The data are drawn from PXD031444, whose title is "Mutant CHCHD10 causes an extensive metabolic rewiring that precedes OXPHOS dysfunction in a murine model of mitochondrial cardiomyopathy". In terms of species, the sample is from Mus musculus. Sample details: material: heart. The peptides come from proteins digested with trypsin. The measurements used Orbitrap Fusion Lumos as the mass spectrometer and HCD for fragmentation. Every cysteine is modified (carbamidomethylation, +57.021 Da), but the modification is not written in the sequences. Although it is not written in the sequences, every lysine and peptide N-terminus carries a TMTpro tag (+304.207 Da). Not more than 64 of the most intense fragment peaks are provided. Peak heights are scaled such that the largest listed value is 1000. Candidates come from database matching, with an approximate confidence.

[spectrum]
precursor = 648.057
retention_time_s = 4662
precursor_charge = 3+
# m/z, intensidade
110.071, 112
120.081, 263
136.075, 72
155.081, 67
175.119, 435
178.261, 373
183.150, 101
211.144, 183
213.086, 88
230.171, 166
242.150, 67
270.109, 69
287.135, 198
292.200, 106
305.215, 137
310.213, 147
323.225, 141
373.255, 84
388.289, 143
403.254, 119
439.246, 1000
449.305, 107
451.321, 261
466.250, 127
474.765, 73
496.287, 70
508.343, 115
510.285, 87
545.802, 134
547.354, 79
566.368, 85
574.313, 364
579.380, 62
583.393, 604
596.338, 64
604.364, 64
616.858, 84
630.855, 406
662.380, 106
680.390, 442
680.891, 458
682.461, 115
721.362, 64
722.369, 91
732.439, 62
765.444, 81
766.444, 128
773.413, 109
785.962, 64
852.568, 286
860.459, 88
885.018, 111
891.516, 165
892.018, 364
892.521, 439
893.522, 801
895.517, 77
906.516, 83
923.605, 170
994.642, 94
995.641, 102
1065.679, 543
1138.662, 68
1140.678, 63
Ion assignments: b5^2 (439.246), y5 (583.393), y11 (1065.679), b11^2 isotope (680.891), b11^2 (680.390), y1 (175.119), b10^2 (630.855), b9^2 (574.313), y8 (852.568), Imm-F (120.081), int. PL (211.144), y9 (923.605), int. LVP (310.213), intact tag (305.215), b8^2 (545.802), b6-NH3^2 (466.250), y6 (682.461), y5^2 (292.200), y10 isotope (995.641), int. PL-CO (183.150), y10 (994.642), int. PD (213.086), b5-NH3 (860.459), b7^2 (510.285), y5-NH3 (566.368), y3 (373.255), b6^2 (474.765), int. GPD (270.109), int. GP (155.081), int. AGL (242.150)
Assignment: RFGPDAAAGLVPLVVR (prob. 99%)
Chemical formula: C83[13C]7H149N23[15N]2O22 | Matched intensity: 58% | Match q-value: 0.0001 | Protein's organism: Mus musculus | Neutral mass: 1941.149 Da | Residues whose order the peaks leave open: R1-D5, P12-L13